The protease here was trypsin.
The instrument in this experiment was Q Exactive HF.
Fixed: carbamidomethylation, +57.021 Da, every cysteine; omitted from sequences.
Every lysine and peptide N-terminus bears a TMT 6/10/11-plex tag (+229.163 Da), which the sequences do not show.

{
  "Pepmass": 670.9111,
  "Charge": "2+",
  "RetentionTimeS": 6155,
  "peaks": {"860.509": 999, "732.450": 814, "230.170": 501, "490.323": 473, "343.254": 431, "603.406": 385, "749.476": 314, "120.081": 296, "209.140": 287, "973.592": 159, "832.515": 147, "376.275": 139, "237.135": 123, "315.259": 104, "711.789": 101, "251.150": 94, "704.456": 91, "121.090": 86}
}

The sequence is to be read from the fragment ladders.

The precursor, m/z 670.9111 with charge state 2+, has neutral mass 1339.808 Da.

b series, N-terminal residue first, counted from a proton (1.007):
b1 343.254: +342.247 = L/I with the terminal +229.16
b2 490.323: +147.069 = F
b3 603.406: +113.083 = L/I
b4 732.450: +129.044 = E
b5 860.509: +128.059 = Q
b6 973.592: +113.083 = L/I
The last b ion falls 349.21 short of MH+ minus water, which corresponds to residues left unassigned

Sequence with mass gaps: LFLEQL<gap 349.21>. L is written for L/I.

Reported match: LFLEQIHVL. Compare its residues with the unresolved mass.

Gap 349.21 -> HVL (349.211)
The whole peptide comes to 1339.807 Da, against 1339.808 measured.

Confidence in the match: 99%
Peak identities: 120.081 Imm-F, 209.140 internal HV-28, 230.170 tag ion, 237.135 internal HV, 251.150 internal IH, 315.259 a1, 343.254 b1, 490.323 b2, 603.406 b3, 704.456 a4, 732.450 b4, 832.515 a5, 860.509 b5, 973.592 b6